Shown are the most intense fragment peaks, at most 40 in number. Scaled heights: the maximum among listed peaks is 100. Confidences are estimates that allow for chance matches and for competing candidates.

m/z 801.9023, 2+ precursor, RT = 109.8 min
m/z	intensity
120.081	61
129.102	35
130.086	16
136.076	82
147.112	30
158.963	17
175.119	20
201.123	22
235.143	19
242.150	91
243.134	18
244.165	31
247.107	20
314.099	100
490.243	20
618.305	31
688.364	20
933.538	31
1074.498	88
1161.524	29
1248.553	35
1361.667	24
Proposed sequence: LQISSPPFDQPMSR
Estimated probability: 99%
Formula: C70H111N19O22S
Calculated monoisotopic mass: 1601.7872 Da
Intensity explained: 50%
Cleavages seen: 7 of 13
Taxon: Mus musculus
Peak annotations: {"y1+": 175.119, "y4+": 490.243, "y5+": 618.305, "y9+": 1074.498, "y10+": 1161.524, "y11+": 1248.553, "y12+": 1361.667, "b2+": 242.150, "int(IS)": 201.123, "immonium F": 120.081}

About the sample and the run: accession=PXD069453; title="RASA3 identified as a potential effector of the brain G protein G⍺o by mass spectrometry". Material from Mus musculus was analysed. Sample conditions: material: whole brain lysate immunoprecipitate; treatment: anti-Gαo IP, GTPγS; dose: 100 µM nucleotide; extract: gel plug in-gel tryptic digest. Peptides were generated by digestion with trypsin. Mass spectrometer used: Q Exactive Plus.